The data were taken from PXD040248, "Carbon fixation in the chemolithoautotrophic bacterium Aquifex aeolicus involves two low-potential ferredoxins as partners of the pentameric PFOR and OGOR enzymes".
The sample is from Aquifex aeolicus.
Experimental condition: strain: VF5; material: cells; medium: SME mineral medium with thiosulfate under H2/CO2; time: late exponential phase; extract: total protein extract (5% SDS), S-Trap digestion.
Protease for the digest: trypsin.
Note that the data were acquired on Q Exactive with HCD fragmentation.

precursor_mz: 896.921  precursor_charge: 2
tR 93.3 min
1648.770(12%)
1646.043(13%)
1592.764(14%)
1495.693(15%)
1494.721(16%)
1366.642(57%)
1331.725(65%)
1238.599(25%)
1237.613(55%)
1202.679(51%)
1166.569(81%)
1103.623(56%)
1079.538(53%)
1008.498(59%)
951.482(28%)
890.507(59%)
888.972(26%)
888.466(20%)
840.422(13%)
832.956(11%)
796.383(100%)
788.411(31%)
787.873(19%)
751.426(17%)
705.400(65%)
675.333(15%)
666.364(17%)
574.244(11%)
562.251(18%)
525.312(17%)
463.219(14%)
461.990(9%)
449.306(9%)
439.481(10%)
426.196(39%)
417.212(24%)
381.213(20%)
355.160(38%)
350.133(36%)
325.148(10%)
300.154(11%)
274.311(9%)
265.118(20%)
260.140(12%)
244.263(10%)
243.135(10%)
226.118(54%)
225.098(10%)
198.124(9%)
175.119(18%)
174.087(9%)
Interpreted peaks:
175.119	y1 +R
562.251	y4 +EEE
675.333	y5 +L
788.411	y6 +L
951.482	y7 +Y
1008.498	y8 +G
1079.538	y9 +A
1166.569	y10 +S
1237.613	y11 +A
1366.642	y12 +E
1494.721	y13 +Q
796.383	y14++ +P
787.873	y14-NH3++
174.087	a2
355.160	internal PQE
426.196	internal PQEA
ID: NSPQEASAGYLLEEER (prob. 0.99)
Modifications: none | Elemental formula: C75H117N21O30 | Monoisotopic mass: 1791.8275 Da | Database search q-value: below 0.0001 | From protein: Uncharacterized HTH-type transcriptional regulator aq_603 (aq_603, O66861) | Protein positions: 95-110 | Precursor neutral mass: 1791.827 Da | Order not fixed by the main ion series: N1-S2